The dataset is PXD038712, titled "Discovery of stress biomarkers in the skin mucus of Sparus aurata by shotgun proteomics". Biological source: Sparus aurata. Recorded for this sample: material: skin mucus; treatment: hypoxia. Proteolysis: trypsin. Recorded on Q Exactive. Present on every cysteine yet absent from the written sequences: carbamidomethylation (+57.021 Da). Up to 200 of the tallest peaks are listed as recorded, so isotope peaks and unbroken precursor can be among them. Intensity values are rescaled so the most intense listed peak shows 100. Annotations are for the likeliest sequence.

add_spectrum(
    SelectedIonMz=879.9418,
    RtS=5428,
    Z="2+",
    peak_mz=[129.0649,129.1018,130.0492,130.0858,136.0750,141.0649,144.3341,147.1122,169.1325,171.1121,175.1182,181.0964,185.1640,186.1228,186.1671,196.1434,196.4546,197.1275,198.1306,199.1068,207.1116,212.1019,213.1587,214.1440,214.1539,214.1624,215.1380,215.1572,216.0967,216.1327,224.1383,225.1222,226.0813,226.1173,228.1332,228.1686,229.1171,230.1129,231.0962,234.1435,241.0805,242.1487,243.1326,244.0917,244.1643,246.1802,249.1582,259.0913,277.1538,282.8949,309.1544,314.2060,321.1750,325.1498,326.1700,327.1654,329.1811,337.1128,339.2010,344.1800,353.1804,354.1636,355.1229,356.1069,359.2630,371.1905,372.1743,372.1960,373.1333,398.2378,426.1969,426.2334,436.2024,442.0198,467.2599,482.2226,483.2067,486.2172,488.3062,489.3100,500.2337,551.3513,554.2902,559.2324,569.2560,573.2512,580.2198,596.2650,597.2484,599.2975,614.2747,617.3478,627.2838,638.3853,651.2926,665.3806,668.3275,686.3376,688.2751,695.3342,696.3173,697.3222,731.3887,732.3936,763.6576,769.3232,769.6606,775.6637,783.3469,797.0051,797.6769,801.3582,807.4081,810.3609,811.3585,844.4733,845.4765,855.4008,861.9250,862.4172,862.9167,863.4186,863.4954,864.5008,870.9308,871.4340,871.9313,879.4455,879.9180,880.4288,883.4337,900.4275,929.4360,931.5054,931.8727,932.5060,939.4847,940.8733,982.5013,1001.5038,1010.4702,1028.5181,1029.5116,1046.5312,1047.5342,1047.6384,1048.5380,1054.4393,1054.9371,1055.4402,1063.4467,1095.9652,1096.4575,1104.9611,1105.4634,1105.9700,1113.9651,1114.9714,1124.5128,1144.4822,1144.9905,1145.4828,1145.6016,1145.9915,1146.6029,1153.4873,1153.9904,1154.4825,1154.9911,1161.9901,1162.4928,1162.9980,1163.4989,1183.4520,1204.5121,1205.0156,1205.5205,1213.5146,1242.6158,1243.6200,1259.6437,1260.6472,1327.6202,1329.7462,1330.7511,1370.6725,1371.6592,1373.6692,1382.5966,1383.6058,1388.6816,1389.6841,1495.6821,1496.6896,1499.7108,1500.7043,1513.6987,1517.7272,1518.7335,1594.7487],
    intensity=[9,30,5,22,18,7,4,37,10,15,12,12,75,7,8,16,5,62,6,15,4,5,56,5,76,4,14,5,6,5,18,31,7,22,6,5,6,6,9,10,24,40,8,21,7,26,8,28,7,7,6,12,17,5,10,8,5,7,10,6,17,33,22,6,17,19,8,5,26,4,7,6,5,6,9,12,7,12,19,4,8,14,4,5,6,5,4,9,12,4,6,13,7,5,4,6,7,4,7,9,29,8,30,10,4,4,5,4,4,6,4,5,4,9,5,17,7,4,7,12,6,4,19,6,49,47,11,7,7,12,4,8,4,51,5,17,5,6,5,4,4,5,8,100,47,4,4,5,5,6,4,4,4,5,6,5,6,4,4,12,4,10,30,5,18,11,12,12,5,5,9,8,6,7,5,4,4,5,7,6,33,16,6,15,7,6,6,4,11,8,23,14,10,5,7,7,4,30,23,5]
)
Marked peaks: 147.1122: y1+ +K, 246.1802: y2+ +V, 359.2630: y3+ +L, 488.3062: y4+ +E, 617.3478: y5+ +E, 731.3887: y6+ +N, 844.4733: y7+ +L, 931.5054: y8+ +S, 1046.5312: y9+ +D, 1145.6016: y10+ +V, 1259.6437: y11+ +N, 1388.6816: y12+ +E, 1517.7272: y13+ +E, 242.1487: b2+ +QL, 371.1905: b3+ +E, 500.2337: b4+ +E, 614.2747: b5+ +N, 1513.6987: b13+, 129.1018: y1-H2O+, 130.0858: y1-NH3+, 228.1686: y2-H2O+, 1028.5181: y9-H2O+, 1029.5116: y9-NH3+, 1242.6158: y11-NH3+, 1370.6725: y12-H2O+, 1371.6592: y12-NH3+, 686.3376: y12-NH3++, 1499.7108: y13-H2O+, 1500.7043: y13-NH3+, 224.1383: b2-H2O+, 225.1222: b2-NH3+, 353.1804: b3-H2O+, 354.1636: b3-NH3+, 482.2226: b4-H2O+, 483.2067: b4-NH3+, 596.2650: b5-H2O+, 597.2484: b5-NH3+, 695.3342: b6-H2O+, 696.3173: b6-NH3+, 810.3609: b7-H2O+, 1010.4702: b9-H2O+, 1124.5128: b10-H2O+, 1382.5966: b12-H2O+, 1495.6821: b13-H2O+, 1594.7487: b14-H2O+, 214.1539: a2+, 870.9308: parent-H2O++, 185.1640: internal-LV-CO, 213.1587: internal-LV, 215.1380: internal-LE-CO, 216.0967: internal-EN-CO, 226.0813: internal-EN-H2O, 228.1332: internal-LN, 231.0962: internal-EE-CO, 241.0805: internal-EE-H2O, 243.1326: internal-LE, 244.0917: internal-EN, 259.0913: internal-EE, 355.1229: internal-EEN-H2O, 372.1743: internal-LEE, 373.1333: internal-EEN, 486.2172: internal-LEEN, 186.1671: internal-LV-CO iso1, 214.1624: internal-LV iso1, 215.1572: a2+ iso1, 372.1960: b3+ iso1, 489.3100: y4+ iso1, 697.3222: b6-NH3+ iso1, 732.3936: y6+ iso1, 811.3585: b7-H2O+ iso1, 845.4765: y7+ iso1, 871.4340: parent-H2O++ iso1, 871.9313: parent-H2O++ iso2, 932.5060: y8+ iso1, 1047.5342: y9+ iso1, 1048.5380: y9+ iso2, 1146.6029: y10+ iso1, 1243.6200: y11-NH3+ iso1, 1260.6472: y11+ iso1, 1383.6058: b12-H2O+ iso1, 1389.6841: y12+ iso1, 1496.6896: b13-H2O+ iso1, 1518.7335: y13+ iso1
ID: QLEENVDSLNEELVK
Estimated confidence: 0.99
Precursor mass error: +0.4 ppm
Matched intensity: 64%
Bonds covered: 13 of 14
Source protein: Kinesin-like protein (KIF5B, A0A671WMP3)
Taxon: Sparus aurata
Measured neutral mass: 1757.869 Da
Order not shown by the fragments: Q1-L2